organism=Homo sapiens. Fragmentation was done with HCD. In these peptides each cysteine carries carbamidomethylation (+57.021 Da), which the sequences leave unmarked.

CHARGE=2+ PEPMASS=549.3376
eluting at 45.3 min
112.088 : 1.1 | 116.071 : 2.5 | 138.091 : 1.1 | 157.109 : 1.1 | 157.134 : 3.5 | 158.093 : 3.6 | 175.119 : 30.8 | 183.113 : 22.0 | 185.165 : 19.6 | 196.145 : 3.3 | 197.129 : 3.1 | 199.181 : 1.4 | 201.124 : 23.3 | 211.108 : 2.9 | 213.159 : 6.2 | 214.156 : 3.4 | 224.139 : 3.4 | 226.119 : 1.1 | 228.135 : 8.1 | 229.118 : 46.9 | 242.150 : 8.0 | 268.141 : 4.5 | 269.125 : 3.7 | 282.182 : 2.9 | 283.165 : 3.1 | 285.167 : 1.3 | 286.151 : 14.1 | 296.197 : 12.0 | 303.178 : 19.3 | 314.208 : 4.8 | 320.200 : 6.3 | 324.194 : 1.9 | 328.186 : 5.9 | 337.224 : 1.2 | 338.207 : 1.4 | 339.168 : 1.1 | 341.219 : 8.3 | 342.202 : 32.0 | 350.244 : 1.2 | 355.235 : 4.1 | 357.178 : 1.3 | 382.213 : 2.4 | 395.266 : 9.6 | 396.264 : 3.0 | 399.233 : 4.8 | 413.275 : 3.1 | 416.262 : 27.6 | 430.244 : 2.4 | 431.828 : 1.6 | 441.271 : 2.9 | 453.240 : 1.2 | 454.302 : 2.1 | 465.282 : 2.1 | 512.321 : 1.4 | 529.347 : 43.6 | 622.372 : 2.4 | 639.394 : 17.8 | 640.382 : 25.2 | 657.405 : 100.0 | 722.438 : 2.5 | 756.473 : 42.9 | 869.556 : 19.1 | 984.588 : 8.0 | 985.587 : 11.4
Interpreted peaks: y1 (175.12) | y2 (303.18) | y3 (416.26) | y4 (529.35) | y5 (657.41) | y6 (756.47) | y7 (869.56) | y8 (984.59) | b2 (229.12) | b3 (342.20) | b4 (441.27) | y1-H2O (157.11) | y1-NH3 (158.09) | y2-H2O (285.17) | y2-NH3 (286.15) | y3-NH3 (399.23) | y4-NH3 (512.32) | y5-NH3 (640.38) | b2-H2O (211.11) | b3-H2O (324.19) | a2 (201.12) | a3 (314.21) | a4 (413.28) | int LV-CO (185.17) | int LV (213.16) | int QL-CO (214.16) | int VQ (228.14) | int QL (242.15) | int DLV (328.19) | int LVQ (341.22) | int QLI (355.24) | int LVQL (454.30) | imm. R-NH3 (112.09)
Interpretation: LDLVQLIQR
Conf.: 99%
Competing matches: none close
Mods: none
Formula: C49H88N14O14
Calculated monoisotopic mass: 1096.6604 Da
Mass error: +0.2 ppm
Bonds covered: 8 of 8
From protein: Small ribosomal subunit protein mS27 (MRPS27, Q92552)
Protein positions: 384-392
Species: Homo sapiens